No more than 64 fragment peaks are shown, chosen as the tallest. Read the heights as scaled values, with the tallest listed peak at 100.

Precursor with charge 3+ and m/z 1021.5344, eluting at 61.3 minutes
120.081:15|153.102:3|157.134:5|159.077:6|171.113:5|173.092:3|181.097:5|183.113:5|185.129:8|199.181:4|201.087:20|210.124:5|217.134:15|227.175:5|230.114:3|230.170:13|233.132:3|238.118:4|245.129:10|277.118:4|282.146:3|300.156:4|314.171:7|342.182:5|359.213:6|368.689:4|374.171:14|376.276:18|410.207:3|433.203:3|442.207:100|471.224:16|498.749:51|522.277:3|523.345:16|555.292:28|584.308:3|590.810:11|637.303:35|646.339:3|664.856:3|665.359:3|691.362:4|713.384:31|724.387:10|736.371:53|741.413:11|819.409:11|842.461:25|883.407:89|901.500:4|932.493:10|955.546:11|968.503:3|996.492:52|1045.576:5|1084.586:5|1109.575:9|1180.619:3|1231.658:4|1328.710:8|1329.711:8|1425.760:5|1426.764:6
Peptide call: (+229.16)-EYDVM(+15.99)LLAEVAGTPPFEITW(+31.99)FK(+229.16), probability 0.90
Molecular formula: C138[13C]8H218N26[15N]2O41S
Residues the ladder does not order: E9-T13
Fragment annotation:
120.081:15 <Imm-F>|153.102:3 <?>|157.134:5 <internal LA-CO>|159.077:6 <internal GT>|171.113:5 <internal VA>|173.092:3 <internal AE-CO>|181.097:5 <?>|183.113:5 <?>|185.129:8 <internal LA>|199.181:4 <internal LL-CO>|201.087:20 <internal AE>|210.124:5 <?>|217.134:15 <internal PF-CO>|227.175:5 <internal LL>|230.114:3 <internal AGT>|230.170:13 <whole tag>|233.132:3 <?>|238.118:4 <?>|245.129:10 <internal PF>|277.118:4 <internal FE>|282.146:3 <internal AEV-H2O>|300.156:4 <internal AEV>|314.171:7 <internal LAE>|342.182:5 <internal PPF>|359.213:6 <b1>|368.689:4 <?>|374.171:14 <internal PFE>|376.276:18 <y1>|410.207:3 <?>|433.203:3 <?>|442.207:100 <?>|471.224:16 <internal PPFE>|498.749:51 <?>|522.277:3 <b2>|523.345:16 <y2>|555.292:28 <?>|584.308:3 <internal PPFEI>|590.810:11 <?>|637.303:35 <b3>|646.339:3 <?>|664.856:3 <y8(2+)>|665.359:3 <y8(2+) 13C>|691.362:4 <?>|713.384:31 <y9(2+)>|724.387:10 <y3-NH3>|736.371:53 <b4>|741.413:11 <y3>|819.409:11 <b5-CH4SO>|842.461:25 <y4>|883.407:89 <b5>|901.500:4 <?>|932.493:10 <b6-CH4SO>|955.546:11 <y5>|968.503:3 <y15-H2O(2+)>|996.492:52 <b6>|1045.576:5 <b7-CH4SO>|1084.586:5 <y6>|1109.575:9 <b7>|1180.619:3 <b8>|1231.658:4 <y7>|1328.710:8 <y8>|1329.711:8 <y8 13C>|1425.760:5 <y9>|1426.764:6 <y9 13C>

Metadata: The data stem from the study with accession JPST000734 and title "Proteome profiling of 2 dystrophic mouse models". The specimen is from Mus musculus. Sample conditions: strain: C57BL/6 background; material: tibialis anterior muscle; health: mixed: healthy and Duchenne muscular dystrophy models; multiplexed genotypes: wild type, mdx, mdx52 (3 mice each); fraction: IEF fraction 17. Protease for the digest: trypsin. Recorded with HCD fragmentation (instrument: Q Exactive).